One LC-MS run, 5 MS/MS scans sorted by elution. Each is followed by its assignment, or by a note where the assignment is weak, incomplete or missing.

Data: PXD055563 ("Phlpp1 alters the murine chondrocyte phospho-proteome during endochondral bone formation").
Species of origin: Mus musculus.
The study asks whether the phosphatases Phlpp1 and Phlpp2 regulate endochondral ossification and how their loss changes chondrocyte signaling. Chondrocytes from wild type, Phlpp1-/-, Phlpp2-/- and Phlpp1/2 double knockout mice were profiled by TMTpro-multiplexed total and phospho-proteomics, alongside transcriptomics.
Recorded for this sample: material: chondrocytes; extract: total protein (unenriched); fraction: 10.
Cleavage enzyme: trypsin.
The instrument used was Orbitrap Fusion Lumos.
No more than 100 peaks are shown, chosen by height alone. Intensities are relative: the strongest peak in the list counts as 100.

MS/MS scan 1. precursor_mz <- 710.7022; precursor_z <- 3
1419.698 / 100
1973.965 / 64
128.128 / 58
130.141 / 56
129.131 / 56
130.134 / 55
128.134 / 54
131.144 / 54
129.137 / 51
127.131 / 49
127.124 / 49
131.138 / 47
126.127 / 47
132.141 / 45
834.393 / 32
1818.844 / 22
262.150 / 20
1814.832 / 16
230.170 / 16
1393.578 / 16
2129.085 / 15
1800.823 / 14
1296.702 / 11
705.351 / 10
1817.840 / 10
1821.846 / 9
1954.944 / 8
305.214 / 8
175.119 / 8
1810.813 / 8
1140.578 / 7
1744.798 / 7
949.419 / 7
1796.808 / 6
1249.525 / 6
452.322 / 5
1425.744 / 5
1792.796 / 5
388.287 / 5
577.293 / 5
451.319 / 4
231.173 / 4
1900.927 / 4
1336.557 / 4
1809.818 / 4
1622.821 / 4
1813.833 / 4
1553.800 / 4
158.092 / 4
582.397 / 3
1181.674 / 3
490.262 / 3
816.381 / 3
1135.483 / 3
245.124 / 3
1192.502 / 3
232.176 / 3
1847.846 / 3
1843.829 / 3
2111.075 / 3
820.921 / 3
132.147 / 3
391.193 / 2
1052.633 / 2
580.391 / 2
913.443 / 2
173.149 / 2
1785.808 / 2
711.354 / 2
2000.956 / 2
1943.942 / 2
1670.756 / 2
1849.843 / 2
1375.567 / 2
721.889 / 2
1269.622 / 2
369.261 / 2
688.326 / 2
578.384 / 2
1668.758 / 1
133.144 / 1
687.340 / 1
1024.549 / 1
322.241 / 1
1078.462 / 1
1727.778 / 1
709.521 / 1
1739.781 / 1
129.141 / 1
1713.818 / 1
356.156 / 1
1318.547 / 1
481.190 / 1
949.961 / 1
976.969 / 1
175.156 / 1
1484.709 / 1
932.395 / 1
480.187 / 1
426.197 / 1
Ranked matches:
- [+304.2071]-K[+304.2071]GSGGGEDEQSVESR (very strong)
Modified residues: a TMTpro tag on the N-terminus and a TMTpro tag on K1
Chemical formula: C74[13C]14H146N22[15N]4O34
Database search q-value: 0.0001
Ions assigned: 175.119 is y1, 262.150 is y2, 391.193 is y3, 490.262 is y4, 577.293 is y5, 705.351 is y6, 834.393 is y7, 949.419 is y8, 1078.462 is y9, 1135.483 is y10, 1192.502 is y11, 1249.525 is y12, 1336.557 is y13, 1393.578 is y14, 369.261 is b1++, 1052.633 is b6, 1181.674 is b7, 1296.702 is b8, 1425.744 is b9, 1553.800 is b10, 820.921 is b11++, 158.092 is y1-NH3, 245.124 is y2-NH3, 687.340 is y6-H2O, 688.326 is y6-NH3, 816.381 is y7-H2O, 932.395 is y8-NH3, 1318.547 is y13-H2O, 1375.567 is y14-H2O, 1622.821 is b11-H2O, 305.214 is cleaved tag, 126.127 is tag reporter, 127.124 is tag reporter, 127.131 is tag reporter, 128.128 is tag reporter, 128.134 is tag reporter, 129.131 is tag reporter, 129.137 is tag reporter, 129.141 is tag reporter, 130.134 is tag reporter, 130.141 is tag reporter, 131.138 is tag reporter, 131.144 is tag reporter, 132.141 is tag reporter, 132.147 is tag reporter, 133.144 is tag reporter

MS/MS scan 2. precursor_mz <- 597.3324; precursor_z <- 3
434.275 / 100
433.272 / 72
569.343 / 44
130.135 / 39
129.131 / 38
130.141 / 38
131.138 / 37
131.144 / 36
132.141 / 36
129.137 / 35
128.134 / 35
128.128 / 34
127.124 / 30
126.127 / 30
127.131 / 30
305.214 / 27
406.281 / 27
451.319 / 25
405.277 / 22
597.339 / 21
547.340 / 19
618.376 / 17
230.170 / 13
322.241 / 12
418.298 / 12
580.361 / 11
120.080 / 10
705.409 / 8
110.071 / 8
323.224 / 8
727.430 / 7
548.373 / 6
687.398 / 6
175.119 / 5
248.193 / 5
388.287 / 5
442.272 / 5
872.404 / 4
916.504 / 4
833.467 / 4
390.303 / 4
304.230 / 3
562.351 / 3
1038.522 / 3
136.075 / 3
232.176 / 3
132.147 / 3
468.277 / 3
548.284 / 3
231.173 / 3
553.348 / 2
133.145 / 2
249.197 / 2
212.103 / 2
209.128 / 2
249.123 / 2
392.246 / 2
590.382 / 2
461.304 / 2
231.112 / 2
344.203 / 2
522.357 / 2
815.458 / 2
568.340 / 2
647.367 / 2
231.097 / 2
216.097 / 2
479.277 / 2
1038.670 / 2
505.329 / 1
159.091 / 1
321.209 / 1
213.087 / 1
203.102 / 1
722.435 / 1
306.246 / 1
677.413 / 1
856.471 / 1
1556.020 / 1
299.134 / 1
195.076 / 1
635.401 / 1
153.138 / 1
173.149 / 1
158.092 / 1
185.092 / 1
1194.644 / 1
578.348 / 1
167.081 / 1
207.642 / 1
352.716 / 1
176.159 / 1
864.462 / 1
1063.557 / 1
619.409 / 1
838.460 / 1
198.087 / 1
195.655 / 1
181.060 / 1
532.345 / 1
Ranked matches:
- [+304.2071]-IEASQTEFEK[+304.2071] (very strong)
Modified residues: a TMTpro tag on the N-terminus and a TMTpro tag on K10
Chemical formula: C67[13C]14H130N14[15N]4O26
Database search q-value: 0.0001
Ions assigned: 451.319 is y1, 580.361 is y2, 727.430 is y3, 856.471 is y4, 418.298 is b1, 547.340 is b2, 618.376 is b3, 705.409 is b4, 833.467 is b5, 1063.557 is b7, 562.351 is y2-H2O, 838.460 is y4-H2O, 687.398 is b4-H2O, 815.458 is b5-H2O, 916.504 is b6-H2O, 390.303 is a1, 590.382 is a3, 677.413 is a4, 120.080 is imm(F), 305.214 is cleaved tag, 126.127 is tag reporter, 127.124 is tag reporter, 127.131 is tag reporter, 128.128 is tag reporter, 128.134 is tag reporter, 129.131 is tag reporter, 129.137 is tag reporter, 130.135 is tag reporter, 130.141 is tag reporter, 131.138 is tag reporter, 131.144 is tag reporter, 132.141 is tag reporter, 132.147 is tag reporter, 133.145 is tag reporter

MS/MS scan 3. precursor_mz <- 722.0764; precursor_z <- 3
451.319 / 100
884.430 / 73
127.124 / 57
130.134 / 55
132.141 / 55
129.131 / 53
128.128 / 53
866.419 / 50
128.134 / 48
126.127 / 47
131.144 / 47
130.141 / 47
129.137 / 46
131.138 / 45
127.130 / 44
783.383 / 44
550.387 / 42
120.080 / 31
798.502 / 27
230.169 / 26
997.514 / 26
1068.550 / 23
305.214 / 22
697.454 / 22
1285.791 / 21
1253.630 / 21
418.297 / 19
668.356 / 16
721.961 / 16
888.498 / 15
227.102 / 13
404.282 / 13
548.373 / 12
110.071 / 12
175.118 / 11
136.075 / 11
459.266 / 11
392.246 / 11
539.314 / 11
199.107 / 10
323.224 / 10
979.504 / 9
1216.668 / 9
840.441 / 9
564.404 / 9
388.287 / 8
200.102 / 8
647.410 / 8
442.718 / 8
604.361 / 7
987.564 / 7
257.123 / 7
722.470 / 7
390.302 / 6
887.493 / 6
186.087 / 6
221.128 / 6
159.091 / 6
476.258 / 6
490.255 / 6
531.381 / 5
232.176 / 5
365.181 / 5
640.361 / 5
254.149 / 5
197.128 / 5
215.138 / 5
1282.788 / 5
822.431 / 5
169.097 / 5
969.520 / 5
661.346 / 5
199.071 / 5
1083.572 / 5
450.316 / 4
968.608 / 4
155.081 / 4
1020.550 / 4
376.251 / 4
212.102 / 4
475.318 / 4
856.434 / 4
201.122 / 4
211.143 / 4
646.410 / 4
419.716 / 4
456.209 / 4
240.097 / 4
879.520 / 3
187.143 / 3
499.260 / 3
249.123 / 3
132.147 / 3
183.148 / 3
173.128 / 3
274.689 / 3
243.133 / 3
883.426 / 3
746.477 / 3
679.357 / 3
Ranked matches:
- [+304.2071]-SFEDTIAQGITFVK[+304.2071] (very strong)
Modified residues: a TMTpro tag on the N-terminus and a TMTpro tag on K14
Chemical formula: C87[13C]14H160N18[15N]4O29
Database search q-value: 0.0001
Ions assigned: 451.319 is y1, 550.387 is y2, 697.454 is y3, 798.502 is y4, 968.608 is y6, 392.246 is b1, 539.314 is b2, 668.356 is b3, 783.383 is b4, 884.430 is b5, 997.514 is b6, 1068.550 is b7, 1253.630 is b9, 866.419 is b5-H2O, 979.504 is b6-H2O, 640.361 is a3, 856.434 is a5, 969.520 is a6, 186.087 is internal QG, 187.143 is internal TI-CO, 197.128 is internal TI-H2O, 200.102 is internal AQ, 215.138 is internal TI, 221.128 is internal TF-CO, 249.123 is internal TF, 257.123 is internal AQG, 120.080 is imm(F), 305.214 is cleaved tag, 126.127 is tag reporter, 127.124 is tag reporter, 127.130 is tag reporter, 128.128 is tag reporter, 128.134 is tag reporter, 129.131 is tag reporter, 129.137 is tag reporter, 130.134 is tag reporter, 130.141 is tag reporter, 131.138 is tag reporter, 131.144 is tag reporter, 132.141 is tag reporter, 132.147 is tag reporter

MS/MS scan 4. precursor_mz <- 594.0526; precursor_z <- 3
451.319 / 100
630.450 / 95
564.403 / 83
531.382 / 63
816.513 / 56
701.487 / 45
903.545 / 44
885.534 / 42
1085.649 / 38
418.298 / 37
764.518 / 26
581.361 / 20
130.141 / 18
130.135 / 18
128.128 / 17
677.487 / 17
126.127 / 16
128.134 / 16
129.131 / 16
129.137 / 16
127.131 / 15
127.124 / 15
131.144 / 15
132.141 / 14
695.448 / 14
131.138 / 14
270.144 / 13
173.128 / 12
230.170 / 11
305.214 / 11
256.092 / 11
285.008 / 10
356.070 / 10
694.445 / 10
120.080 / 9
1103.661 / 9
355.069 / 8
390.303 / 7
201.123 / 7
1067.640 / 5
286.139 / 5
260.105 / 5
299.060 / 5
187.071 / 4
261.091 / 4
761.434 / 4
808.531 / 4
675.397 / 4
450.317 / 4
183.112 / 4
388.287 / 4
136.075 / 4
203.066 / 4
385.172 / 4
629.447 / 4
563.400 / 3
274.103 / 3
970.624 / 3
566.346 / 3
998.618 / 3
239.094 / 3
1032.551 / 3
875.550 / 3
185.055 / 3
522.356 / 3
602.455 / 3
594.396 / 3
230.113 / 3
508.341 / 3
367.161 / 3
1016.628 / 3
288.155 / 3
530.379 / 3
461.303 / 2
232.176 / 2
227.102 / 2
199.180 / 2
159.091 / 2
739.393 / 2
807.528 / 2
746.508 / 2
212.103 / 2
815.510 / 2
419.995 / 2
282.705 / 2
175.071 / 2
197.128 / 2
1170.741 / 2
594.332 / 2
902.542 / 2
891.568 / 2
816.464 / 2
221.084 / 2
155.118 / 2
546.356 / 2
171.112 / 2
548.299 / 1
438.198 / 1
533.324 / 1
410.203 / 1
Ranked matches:
- [+304.2071]-ILVADSLSLLK[+304.2071] (very strong)
Modified residues: a TMTpro tag on the N-terminus and a TMTpro tag on K11
Chemical formula: C70[13C]14H148N14[15N]4O22
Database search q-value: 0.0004
Ions assigned: 451.319 is y1, 564.403 is y2, 282.705 is y2++, 677.487 is y3, 764.518 is y4, 418.298 is b1, 531.382 is b2, 630.450 is b3, 701.487 is b4, 816.513 is b5, 903.545 is b6, 1016.628 is b7, 1103.661 is b8, 746.508 is y4-H2O, 885.534 is b6-H2O, 998.618 is b7-H2O, 1085.649 is b8-H2O, 390.303 is a1, 602.455 is a3, 875.550 is a6, 171.112 is internal VA, 173.128 is internal SL-CO, 175.071 is internal DS-CO, 183.112 is internal SL-H2O, 185.055 is internal DS-H2O, 187.071 is internal AD, 201.123 is internal SL, 203.066 is internal DS, 256.092 is internal ADS-H2O, 270.144 is internal SLS-H2O, 274.103 is internal ADS, 286.139 is internal VAD, 288.155 is internal SLS, 305.214 is cleaved tag, 126.127 is tag reporter, 127.124 is tag reporter, 127.131 is tag reporter, 128.128 is tag reporter, 128.134 is tag reporter, 129.131 is tag reporter, 129.137 is tag reporter, 130.135 is tag reporter, 130.141 is tag reporter, 131.138 is tag reporter, 131.144 is tag reporter, 132.141 is tag reporter

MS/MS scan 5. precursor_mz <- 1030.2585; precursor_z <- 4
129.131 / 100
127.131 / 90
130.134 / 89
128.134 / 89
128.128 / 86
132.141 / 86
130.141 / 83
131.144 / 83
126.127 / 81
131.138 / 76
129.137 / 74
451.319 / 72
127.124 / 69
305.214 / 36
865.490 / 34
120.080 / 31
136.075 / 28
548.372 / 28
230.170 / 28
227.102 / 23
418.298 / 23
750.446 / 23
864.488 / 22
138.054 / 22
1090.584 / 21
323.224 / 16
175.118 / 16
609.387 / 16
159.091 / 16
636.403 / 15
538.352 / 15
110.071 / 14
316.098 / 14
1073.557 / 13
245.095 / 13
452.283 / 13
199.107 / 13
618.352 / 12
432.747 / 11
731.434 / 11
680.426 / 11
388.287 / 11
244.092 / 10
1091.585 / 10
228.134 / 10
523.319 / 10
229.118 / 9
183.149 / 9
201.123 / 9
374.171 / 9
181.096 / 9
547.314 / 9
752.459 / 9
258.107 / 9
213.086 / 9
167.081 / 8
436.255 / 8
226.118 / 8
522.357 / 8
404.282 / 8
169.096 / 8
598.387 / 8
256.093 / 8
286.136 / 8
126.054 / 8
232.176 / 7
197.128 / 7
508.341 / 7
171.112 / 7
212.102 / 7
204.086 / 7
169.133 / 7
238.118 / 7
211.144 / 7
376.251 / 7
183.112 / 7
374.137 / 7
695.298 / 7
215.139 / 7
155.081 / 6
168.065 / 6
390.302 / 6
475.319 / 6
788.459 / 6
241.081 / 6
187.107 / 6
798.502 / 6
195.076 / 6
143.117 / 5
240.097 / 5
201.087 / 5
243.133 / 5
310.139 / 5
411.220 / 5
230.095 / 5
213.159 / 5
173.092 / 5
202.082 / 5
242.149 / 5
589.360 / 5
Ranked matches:
- [+304.2071]-FALNNPEMVEGLVLMNVNPC[+57.0215]AEGWM[+15.9949]DWAASK[+304.2071] (weak)
- [+304.2071]-FALNNPEM[+15.9949]VEGLVLMNVNPC[+57.0215]AEGWMDWAASK[+304.2071] (very weak)
- [+304.2071]-FALNNPEMVEGLVLM[+15.9949]NVNPC[+57.0215]AEGWMDWAASK[+304.2071] (very weak)
Same sequence; the site is what is uncertain.
Ions assigned for the first candidate: 451.319 is y1, 538.352 is y2, 609.387 is y3, 680.426 is y4, 452.283 is b1, 523.319 is b2, 636.403 is b3, 750.446 is b4, 864.488 is b5, 1090.584 is b7, 1073.557 is b7-NH3, 240.097 is internal AEG-H2O, 258.107 is internal AEG, 120.080 is imm(F), 159.091 is imm(W), 305.214 is cleaved tag, 126.127 is tag reporter, 127.124 is tag reporter, 127.131 is tag reporter, 128.128 is tag reporter, 128.134 is tag reporter, 129.131 is tag reporter, 129.137 is tag reporter, 130.134 is tag reporter, 130.141 is tag reporter, 131.138 is tag reporter, 131.144 is tag reporter, 132.141 is tag reporter, 1091.585 is b7 13C